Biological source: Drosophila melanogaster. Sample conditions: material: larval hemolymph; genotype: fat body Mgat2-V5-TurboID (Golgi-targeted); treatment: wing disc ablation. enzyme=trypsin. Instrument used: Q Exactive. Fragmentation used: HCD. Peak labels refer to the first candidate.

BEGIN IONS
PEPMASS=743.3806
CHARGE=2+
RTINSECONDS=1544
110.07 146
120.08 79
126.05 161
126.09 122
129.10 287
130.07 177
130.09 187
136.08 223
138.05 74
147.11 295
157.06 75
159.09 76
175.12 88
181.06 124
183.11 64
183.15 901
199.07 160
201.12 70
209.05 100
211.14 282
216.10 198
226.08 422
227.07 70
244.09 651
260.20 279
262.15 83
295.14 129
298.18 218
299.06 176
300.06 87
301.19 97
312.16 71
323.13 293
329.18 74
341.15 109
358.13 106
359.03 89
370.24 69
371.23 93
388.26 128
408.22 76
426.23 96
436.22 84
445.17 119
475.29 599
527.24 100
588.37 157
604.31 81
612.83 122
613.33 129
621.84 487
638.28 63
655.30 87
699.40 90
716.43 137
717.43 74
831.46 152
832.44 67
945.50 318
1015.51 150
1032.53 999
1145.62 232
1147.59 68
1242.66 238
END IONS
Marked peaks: {"147.11": "y1 +K", "260.20": "y2 +L", "388.26": "y3 +Q", "475.29": "y4 +S", "588.37": "y5 +I", "716.43": "y6 +Q", "831.46": "y7 +D", "945.50": "y8 +N", "1032.53": "y9 +S", "1145.62": "y10 +L", "1242.66": "y11 +P", "621.84": "y11(2+)", "244.09": "b2 +EN", "341.15": "b3 +P", "655.30": "b6 +LSN", "129.10": "y1-H2O", "130.09": "y1-NH3", "370.24": "y3-H2O", "371.23": "y3-NH3", "699.40": "y6-NH3", "1015.51": "y9-NH3", "612.83": "y11-H2O(2+)", "613.33": "y11-NH3(2+)", "226.08": "b2-H2O", "227.07": "b2-NH3", "323.13": "b3-H2O", "436.22": "b4-H2O", "638.28": "b6-NH3", "216.10": "a2", "183.11": "internal LS-H2O", "183.15": "internal PL-CO", "201.12": "internal LS", "211.14": "internal PL", "298.18": "internal PLS", "329.18": "internal QIS", "358.13": "internal NDQ", "445.17": "internal SNDQ", "527.24": "internal PLSND"}
Peptide call: ENPLSNDQISQLK
Posterior probability: 0.99
Other possibilities: none
PTMs: none
Formula: C62H104N18O24
Mass error: -0.3 ppm
Share of listed intensity explained: 76%
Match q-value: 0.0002
Source protein: Odorant-binding protein 99c (Obp99c, A9QK28)
Protein positions: 38-50
Organism: Drosophila melanogaster